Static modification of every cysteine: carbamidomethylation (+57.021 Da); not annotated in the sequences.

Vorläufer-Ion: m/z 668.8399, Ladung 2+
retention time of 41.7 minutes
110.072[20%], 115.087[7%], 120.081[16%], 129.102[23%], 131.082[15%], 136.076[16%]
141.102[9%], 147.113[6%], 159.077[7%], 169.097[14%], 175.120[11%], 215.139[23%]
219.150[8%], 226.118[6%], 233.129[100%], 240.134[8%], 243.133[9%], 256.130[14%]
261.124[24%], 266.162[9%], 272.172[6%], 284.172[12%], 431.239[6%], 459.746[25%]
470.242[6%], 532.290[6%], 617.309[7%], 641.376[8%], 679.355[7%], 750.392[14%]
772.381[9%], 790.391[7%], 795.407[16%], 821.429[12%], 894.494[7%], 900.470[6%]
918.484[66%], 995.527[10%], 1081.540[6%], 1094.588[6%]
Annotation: 147.113 (y1); 284.172 (y2); 431.239 (y3); 532.290 (y4); 679.355 (y5); 750.392 (y6); 821.429 (y7); 918.484 (y8); 459.746 (y8²⁺); 1081.540 (y9); 159.077 (b2); 256.130 (b3); 129.102 (y1-H2O); 266.162 (y2-H2O); 900.470 (y8-H2O); 131.082 (a2); 141.102 (internal AP-CO); 169.097 (internal AP); 233.129 (internal PY-CO); 240.134 (internal PAA); 261.124 (internal PY); 110.072 (immonium H); 120.081 (immonium F); 136.076 (immonium Y)
Candidate peptides:
* SAPYPAAFTFHK	near certain
Mods: none
Precursor error: +3.0 ppm
Cleavages seen: 10 of 11
Peptide ends: one end was not made by the enzyme

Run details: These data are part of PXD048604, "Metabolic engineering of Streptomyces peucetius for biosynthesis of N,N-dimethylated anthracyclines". Sample origin: Streptomyces peucetius subsp. caesius. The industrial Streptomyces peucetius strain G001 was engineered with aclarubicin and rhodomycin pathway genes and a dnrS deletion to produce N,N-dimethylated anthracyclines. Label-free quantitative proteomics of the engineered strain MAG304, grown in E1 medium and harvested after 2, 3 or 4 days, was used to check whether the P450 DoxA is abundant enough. Digested with trypsin. Mass spectrometer: Q Exactive HF. Fragmentation method: HCD.